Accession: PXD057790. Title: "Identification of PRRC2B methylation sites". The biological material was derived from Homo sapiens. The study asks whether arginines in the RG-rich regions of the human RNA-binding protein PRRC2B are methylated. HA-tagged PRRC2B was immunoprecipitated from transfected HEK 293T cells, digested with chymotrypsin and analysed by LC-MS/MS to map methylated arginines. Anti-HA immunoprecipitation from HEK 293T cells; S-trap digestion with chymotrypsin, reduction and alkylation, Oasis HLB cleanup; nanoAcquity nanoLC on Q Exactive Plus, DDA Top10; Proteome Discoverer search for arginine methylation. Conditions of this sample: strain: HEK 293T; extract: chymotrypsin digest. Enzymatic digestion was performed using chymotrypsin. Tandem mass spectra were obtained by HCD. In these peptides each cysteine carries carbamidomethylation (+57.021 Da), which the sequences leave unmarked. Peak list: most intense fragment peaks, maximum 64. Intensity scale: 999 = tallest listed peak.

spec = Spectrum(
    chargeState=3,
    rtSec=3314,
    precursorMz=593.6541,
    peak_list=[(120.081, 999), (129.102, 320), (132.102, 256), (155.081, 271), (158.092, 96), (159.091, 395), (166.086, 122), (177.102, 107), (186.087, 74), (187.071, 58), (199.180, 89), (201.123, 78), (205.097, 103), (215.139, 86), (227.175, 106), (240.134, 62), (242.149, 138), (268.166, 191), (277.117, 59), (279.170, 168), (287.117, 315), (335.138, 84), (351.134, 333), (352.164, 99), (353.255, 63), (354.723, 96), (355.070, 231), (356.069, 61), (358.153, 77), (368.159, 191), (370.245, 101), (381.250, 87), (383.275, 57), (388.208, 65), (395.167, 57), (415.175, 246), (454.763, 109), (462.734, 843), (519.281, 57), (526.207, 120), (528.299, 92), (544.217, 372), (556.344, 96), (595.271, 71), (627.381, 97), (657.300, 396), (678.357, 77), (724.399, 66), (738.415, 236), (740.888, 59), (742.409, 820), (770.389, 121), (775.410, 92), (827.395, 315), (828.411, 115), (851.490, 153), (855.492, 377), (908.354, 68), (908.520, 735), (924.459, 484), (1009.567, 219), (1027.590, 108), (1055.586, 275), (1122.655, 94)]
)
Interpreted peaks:
b2-H2O++	120.08
PG internal	155.08
AD internal	187.07
LI-CO internal	199.18
IS internal	201.12
LI internal	227.18
b2-NH3+	240.13
QI internal	242.15
LPG internal	268.17
y2+	287.12
y3+	358.15
b3+	370.25
LPGL internal	381.25
EGAH internal	395.17
y4+	415.18
y9++	462.73
y5-H2O+	526.21
y5+	544.22
b5+	556.34
b6+	627.38
y6+	657.30
b7-H2O+	724.40
b15-NH3++	738.42
b7+	742.41
y7+	770.39
b8+	855.49
y9+	924.46
b10+	1009.57
b11+	1122.66
Likeliest peptide: KQISVADLPGLIEGAHM (confidence 99%)
PTMs: none | Chemical formula: C78H131N21O24S | Explained intensity: 57% | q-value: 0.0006 | From protein: GTP-binding protein 10 (GTPBP10, A4D1E9) | Protein positions: 196-212 | Peptide ends: one end was not made by the enzyme | Residues the ladder does not order: K1-I3, S4-V5, P9-G10, H16-M17